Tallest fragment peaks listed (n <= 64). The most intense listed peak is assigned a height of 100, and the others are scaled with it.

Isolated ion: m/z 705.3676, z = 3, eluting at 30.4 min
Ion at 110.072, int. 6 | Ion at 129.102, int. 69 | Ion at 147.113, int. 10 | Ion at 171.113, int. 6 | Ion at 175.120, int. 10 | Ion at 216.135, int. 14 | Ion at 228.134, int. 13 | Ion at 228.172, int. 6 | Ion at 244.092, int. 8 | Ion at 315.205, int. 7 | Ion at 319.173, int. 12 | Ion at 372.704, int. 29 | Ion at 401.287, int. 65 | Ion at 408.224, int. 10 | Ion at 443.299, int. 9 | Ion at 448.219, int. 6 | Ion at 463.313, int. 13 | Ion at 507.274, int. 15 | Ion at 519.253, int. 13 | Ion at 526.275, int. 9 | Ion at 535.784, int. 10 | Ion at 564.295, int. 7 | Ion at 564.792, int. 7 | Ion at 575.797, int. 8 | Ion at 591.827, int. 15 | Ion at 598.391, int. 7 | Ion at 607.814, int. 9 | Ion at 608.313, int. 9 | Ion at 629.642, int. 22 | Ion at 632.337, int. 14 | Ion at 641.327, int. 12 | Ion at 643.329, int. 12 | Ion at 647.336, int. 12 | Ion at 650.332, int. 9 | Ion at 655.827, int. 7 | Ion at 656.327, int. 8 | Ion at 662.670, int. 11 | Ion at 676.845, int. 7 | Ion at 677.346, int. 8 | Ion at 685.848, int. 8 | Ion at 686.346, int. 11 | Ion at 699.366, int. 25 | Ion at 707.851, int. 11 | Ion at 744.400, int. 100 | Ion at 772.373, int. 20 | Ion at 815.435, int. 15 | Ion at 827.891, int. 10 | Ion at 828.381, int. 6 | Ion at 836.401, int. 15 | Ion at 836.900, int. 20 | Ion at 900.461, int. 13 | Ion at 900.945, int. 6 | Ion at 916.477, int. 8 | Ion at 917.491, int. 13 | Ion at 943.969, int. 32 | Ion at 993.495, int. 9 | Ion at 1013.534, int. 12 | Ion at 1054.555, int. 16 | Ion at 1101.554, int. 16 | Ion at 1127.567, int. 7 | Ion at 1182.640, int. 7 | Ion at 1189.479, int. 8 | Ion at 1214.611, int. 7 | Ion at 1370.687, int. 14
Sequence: KVSKQEEASGGPTAPKAESGR (0.99)
Monoisotopic mass: 2113.0764 Da
Error: +2.2 ppm
Protein's organism: Homo sapiens
Ion assignments: y7 (744.400), y19++ (943.969), y7++ (372.704), prec-H2O+++ (699.366), y19+++ (629.642), y17++ isotope (836.900), y16++ (772.373), b11 (1101.554), y10++ (507.274), y17++ (836.401), y8 (815.435), SK internal (216.135), b14 (1370.687), y5 (519.253), y14++ (643.329), b13-H2O++ (641.327), y10 (1013.534), y3 (319.173), y15++ (707.851), y20+++ (662.670), b14++ isotope (686.346), y1 (175.120), y11++ (535.784), y8++ (408.224), y17-NH3++ (827.891), y13++ isotope (608.313), b4 (443.299), y13++ (607.814), b13++ (650.332), y20++ (993.495), b14-NH3++ (677.346), b14++ (685.848), y9 (916.477), b3 (315.205), y12 (1127.567), y12++ isotope (564.792), b14-H2O++ (676.845), y13 (1214.611), y12++ (564.295), b2 (228.172), y4 (448.219)

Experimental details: Sample from Homo sapiens. HLA class I complexes immunoaffinity purified from cells, peptides eluted; some samples SILAC labelled or SCX fractionated; LC-MS/MS on Q Exactive. The fragmentation method was HCD.